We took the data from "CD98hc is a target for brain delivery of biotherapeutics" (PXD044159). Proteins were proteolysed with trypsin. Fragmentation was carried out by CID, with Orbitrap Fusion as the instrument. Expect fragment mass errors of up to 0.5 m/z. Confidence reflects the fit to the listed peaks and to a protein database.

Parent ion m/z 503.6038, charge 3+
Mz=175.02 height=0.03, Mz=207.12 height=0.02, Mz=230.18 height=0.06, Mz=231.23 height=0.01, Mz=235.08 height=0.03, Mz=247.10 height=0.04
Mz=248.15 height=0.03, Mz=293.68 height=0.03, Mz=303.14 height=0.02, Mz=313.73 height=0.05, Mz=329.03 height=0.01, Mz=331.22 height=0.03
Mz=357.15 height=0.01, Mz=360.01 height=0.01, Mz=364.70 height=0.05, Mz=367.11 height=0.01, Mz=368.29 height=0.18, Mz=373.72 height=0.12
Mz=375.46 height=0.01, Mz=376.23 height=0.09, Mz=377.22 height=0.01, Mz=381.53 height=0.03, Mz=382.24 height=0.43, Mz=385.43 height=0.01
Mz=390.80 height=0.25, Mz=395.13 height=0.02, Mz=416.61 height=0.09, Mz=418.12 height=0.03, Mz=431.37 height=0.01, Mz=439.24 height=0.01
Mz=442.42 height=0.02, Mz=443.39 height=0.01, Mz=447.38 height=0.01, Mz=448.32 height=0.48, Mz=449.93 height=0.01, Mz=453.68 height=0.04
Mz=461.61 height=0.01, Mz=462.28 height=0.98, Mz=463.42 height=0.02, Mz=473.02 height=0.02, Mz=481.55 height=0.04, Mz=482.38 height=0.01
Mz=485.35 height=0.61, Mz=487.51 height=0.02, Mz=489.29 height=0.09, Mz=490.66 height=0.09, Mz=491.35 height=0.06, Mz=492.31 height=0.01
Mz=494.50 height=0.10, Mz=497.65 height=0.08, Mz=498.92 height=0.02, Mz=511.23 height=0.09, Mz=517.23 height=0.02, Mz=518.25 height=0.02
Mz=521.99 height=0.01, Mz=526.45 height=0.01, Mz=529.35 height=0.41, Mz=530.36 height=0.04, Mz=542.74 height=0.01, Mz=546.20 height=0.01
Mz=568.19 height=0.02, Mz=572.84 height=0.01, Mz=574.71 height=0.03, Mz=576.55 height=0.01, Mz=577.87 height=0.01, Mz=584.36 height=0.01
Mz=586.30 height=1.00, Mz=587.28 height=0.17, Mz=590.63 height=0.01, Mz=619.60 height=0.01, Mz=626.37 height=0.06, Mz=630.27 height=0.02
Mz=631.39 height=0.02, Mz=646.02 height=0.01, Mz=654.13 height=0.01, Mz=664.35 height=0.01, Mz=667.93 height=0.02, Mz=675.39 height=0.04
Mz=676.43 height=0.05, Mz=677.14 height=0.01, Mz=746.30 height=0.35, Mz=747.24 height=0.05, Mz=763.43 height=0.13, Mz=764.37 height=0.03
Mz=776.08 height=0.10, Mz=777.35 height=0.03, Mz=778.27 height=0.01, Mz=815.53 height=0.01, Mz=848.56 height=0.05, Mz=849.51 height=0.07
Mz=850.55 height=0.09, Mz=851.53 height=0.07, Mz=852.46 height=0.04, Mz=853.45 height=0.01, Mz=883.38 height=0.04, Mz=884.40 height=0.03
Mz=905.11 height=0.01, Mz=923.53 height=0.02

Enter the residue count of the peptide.
A total of 11 residues.

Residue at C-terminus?
Arginine (R)

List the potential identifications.
[TMT6plex]-VSIPHC[Carbamidomethyl]PAGWR
Match confidence: 99%
Other candidates: none in contention

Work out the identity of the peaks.
175.02 y1, 418.12 y3, 489.29 y4, 586.30 y5, 293.68 y5++, 746.30 y6, 883.38 y7, 442.42 y7++, 490.66 y8++, 529.35 b3, 626.37 b4, 763.43 b5, 382.24 b5++, 462.28 b6++, 511.23 b7++, 574.71 b9++, 667.93 b10++, 497.65 precursor-H2O+++, 530.36 b3 iso1, 587.28 y5 iso1, 747.24 y6 iso1, 764.37 b5 iso1